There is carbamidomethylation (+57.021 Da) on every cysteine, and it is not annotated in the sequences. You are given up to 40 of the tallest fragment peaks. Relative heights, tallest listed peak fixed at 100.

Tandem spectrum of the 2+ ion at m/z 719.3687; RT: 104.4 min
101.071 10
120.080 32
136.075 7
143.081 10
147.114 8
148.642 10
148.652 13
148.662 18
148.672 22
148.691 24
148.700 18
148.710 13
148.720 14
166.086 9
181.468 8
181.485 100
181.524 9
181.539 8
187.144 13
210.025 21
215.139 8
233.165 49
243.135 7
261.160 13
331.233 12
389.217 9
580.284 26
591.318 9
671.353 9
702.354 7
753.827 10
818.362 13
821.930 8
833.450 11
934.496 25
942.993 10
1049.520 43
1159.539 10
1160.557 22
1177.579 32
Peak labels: y1 = 147.114, y3 = 331.233, y5 = 591.318, y7 = 833.450, y8 = 934.496, y9 = 1049.520, y10 = 1177.579, b2 = 261.160, b3 = 389.217, y6-H2O = 702.354, y10-NH3 = 1160.557, y10-H2O++ = 580.284, a2 = 233.165, internal TI-CO = 187.144, internal TI = 215.139, internal IE = 243.135, immonium Q = 101.071, immonium F = 120.080
Assignment: FLQDTIEEMALK, 99%
Modifications: none; Chemical formula: C64H104N14O21S; Error: +0.5 ppm; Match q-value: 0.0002; Source protein: Mitochondrial proton/calcium exchanger protein (LETM1, O95202); Protein positions: 263-274; Organism: Homo sapiens; Order not shown by the fragments: F1-L2, I6-E7, E8-M9, A10-L11

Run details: Organism(s): Homo sapiens. Recorded for this sample: strain: HEK293T; material: cells; genotype: overexpression of FLAG-tagged LARS; extract: anti-FLAG affinity purification, in-gel digest of LARS band. Digestion protease: trypsin. For these measurements the instrument was Orbitrap Eclipse.